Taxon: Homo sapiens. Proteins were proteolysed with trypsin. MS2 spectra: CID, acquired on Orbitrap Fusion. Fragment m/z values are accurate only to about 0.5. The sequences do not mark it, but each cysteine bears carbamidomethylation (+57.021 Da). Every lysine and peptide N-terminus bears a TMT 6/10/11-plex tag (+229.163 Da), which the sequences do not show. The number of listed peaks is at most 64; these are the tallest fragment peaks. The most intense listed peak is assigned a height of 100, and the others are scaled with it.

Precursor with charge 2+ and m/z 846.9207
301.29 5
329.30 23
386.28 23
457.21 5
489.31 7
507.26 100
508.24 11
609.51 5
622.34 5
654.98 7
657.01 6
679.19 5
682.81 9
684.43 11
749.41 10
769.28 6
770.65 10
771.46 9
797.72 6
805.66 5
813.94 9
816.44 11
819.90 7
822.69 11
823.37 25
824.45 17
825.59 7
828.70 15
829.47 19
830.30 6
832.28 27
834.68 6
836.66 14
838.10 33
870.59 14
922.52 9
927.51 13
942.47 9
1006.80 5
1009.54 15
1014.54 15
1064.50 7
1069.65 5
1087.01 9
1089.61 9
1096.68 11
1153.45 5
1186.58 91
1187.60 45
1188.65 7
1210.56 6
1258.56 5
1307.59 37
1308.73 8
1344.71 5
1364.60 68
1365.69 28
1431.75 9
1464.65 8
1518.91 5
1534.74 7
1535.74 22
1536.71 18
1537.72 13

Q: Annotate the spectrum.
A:
507.26  y5
622.34  y6
679.19  y7
823.37  y9
922.52  y10
1009.54  y11
1096.68  y12
1153.45  y13
1210.56  y14
1307.59  y15
1364.60  y16
682.81  y16 2+
329.30  b1
386.28  b2
684.43  b6
771.46  b7
870.59  b8
927.51  b9
1014.54  b10
1186.58  b12
1344.71  b14
1431.75  b15
1518.91  b16
489.31  y5-H2O
749.41  y8-NH3
301.29  a1
838.10  p-H2O 2+
508.24  y5 13C
824.45  y9 13C
1187.60  b12 13C
1308.73  y15 13C
1365.69  y16 13C

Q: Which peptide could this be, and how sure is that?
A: VGPGGSSVGSGDASSSR
Probability: 0.99

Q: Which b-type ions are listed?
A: b1, b2, b6, b7, b8, b9, b10, b12, b14, b15 and b16.